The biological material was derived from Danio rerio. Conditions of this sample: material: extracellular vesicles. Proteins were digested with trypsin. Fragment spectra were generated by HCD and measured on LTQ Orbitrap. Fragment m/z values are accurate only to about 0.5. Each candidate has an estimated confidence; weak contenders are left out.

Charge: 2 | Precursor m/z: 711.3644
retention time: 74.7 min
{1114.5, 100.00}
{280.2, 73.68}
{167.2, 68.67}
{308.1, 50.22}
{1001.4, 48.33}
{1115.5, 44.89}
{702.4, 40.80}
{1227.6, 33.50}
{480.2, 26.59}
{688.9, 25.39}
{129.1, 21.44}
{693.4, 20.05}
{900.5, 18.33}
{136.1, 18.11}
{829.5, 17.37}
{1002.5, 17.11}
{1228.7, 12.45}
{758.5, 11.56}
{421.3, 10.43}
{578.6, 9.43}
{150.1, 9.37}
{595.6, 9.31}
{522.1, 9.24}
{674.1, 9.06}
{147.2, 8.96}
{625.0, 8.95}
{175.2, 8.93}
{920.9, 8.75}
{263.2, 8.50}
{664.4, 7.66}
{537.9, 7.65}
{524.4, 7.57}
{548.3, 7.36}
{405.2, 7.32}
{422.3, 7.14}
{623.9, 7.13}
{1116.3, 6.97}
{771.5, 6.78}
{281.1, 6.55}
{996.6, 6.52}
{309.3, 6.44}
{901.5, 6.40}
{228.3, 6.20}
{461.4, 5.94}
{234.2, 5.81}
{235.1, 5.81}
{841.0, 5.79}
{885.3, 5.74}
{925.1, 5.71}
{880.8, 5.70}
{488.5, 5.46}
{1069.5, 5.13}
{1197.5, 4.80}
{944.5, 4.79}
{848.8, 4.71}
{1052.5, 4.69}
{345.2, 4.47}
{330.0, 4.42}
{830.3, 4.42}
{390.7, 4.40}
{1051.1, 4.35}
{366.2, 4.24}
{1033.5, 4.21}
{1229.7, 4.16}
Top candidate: H(cam)ILTAAYDTGFR
Confidence in the match: 50%
Close rivals: (cam)-HILTAAYDTGFR (40%)
The doubt is over which residue is modified.
Measured neutral mass: 1420.714 Da
Peak identities (best match): 136.1: imm(Y) | 167.2: a1 | 175.2: y1 | 280.2: a2 | 308.1: b2 | 421.3: b3 | 480.2: y4 | 522.1: b4 or b9^2 | 664.4: b6 | 702.4: prec-H2O^2 | 758.5: y6 | 829.5: y7 | 830.3: y7 13C | 900.5: y8 | 901.5: y8 13C | 1001.4: y9 | 1002.5: y9 13C | 1114.5: y10 | 1115.5: y10 13C | 1227.6: y11 | 1228.7: y11 13C